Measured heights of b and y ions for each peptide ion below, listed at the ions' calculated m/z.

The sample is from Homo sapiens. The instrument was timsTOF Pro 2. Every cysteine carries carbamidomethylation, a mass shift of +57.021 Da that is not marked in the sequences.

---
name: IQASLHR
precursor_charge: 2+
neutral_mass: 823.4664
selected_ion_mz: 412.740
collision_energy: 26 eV
mzs: [242.150, 312.178, 313.187, 425.262, 513.303, 583.331, 650.362, 711.390]
intensities: [7, 21, 10, 21, 7, 100, 6, 5]
label: ["b2", "y2", "b3", "y3", "b5", "y5", "b6", "y6"]

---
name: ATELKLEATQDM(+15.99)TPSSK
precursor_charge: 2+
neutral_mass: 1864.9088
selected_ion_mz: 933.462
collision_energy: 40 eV
mzs: [302.135, 418.230, 519.277, 656.398, 666.313, 781.340, 785.440, 856.477, 1010.446, 1081.483, 1085.584, 1210.526, 1323.610, 1448.694]
intensities: [75, 98, 89, 68, 18, 68, 65, 40, 71, 100, 65, 72, 17, 55]
label: ["b3", "y4", "y5", "b6", "y6", "y7", "b7", "b8", "y9", "y10", "b10", "y11", "y12", "b13"]

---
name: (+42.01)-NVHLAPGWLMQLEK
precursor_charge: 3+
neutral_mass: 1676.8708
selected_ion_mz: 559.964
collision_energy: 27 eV
mzs: [381.215, 389.239, 517.298, 551.292, 648.339, 761.416, 761.423, 947.502, 1004.523]
intensities: [64, 58, 100, 79, 49, 54, 57, 68, 59]
label: ["y6 2+", "y3", "y4", "y9 2+", "y5", "y13 2+", "y6", "y7", "y8"]

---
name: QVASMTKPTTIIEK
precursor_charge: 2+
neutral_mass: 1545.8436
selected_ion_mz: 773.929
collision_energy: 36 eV
mzs: [276.155, 386.203, 389.239, 502.324, 746.387, 801.472, 929.567, 944.487, 1030.614, 1045.535, 1158.619, 1248.687, 1319.724]
intensities: [50, 58, 100, 54, 26, 26, 32, 31, 40, 44, 45, 25, 40]
label: ["y2", "b4", "y3", "y4", "b7", "y7", "y8", "b9", "y9", "b10", "b11", "y11", "y12"]

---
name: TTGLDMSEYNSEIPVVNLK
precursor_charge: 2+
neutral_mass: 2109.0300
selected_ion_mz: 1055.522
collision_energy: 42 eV
mzs: [260.197, 373.208, 374.240, 473.308, 488.235, 572.377, 619.276, 669.429, 706.308, 782.513, 835.350, 911.556, 998.414, 998.588, 1112.456, 1112.631, 1199.489, 1275.694, 1328.531, 1404.737, 1441.615, 1491.769]
intensities: [31, 29, 60, 48, 49, 30, 84, 96, 63, 41, 100, 61, 18, 55, 67, 58, 51, 12, 72, 52, 29, 76]
label: ["y2", "b4", "y3", "y4", "b5", "y5", "b6", "y6", "b7", "y7", "b8", "y8", "b9", "y9", "b10", "y10", "b11", "y11", "b12", "y12", "b13", "y13"]

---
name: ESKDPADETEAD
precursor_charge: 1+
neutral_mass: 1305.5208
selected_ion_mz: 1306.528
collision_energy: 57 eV
mzs: [460.204, 557.257, 628.294, 743.321, 847.332, 872.363, 962.359, 973.411, 1090.453, 1173.491]
intensities: [75, 100, 41, 62, 49, 49, 67, 34, 52, 35]
label: ["b4", "b5", "b6", "b7", "y8", "b8", "y9", "b9", "y10", "b11"]